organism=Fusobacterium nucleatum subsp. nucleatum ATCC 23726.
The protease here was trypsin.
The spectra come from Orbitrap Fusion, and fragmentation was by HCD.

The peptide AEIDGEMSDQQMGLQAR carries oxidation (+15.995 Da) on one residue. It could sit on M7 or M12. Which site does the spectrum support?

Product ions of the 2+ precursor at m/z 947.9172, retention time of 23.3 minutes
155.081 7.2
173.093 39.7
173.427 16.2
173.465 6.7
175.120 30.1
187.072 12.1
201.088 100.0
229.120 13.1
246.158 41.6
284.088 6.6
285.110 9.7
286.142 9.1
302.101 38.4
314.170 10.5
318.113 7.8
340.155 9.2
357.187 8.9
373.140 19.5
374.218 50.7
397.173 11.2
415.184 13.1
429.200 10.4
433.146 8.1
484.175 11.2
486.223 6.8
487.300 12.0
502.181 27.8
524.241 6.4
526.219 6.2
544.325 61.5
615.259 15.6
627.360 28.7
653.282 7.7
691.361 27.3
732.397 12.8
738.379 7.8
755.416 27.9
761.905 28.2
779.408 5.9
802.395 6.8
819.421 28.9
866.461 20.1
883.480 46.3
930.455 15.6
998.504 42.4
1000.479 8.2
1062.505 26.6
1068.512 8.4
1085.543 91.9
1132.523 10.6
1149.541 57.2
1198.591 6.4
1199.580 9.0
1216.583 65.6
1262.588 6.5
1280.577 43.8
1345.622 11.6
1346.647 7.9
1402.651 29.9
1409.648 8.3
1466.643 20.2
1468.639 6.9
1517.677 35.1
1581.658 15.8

Modification at M12 explains y6 at 691.361, y7 at 819.421 and y10 at 1149.541; modification at M7 does not. It is on M12, making the peptide AEIDGEMSDQQM[Oxidation]GLQAR.

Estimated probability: 0.99
Interpreted peaks:
a2: 173.093
y1: 175.120
int GE: 187.072
b2: 201.088
int ID: 229.120
y2: 246.158
int DGE-H2O: 284.088
int IDG: 286.142
int DGE: 302.101
b3: 314.170
int GEM: 318.113
y3-NH3: 357.187
y3: 374.218
int EIDG: 415.184
b4: 429.200
b5: 486.223
y4: 487.300
y5: 544.325
b6: 615.259
y6-CH4SO: 627.360
y6: 691.361
y7-CH4SO: 755.416
y7-NH3: 802.395
y7: 819.421
y8-CH4SO: 883.480
y8-NH3: 930.455
y9-CH4SO: 998.504
y9: 1062.505
y10-CH4SO: 1085.543
y10-NH3: 1132.523
y10: 1149.541
y11-CH4SO: 1216.583
y11: 1280.577
y12-CH4SO: 1345.622
y13-CH4SO: 1402.651
y13: 1466.643
y14-CH4SO: 1517.677
y14: 1581.658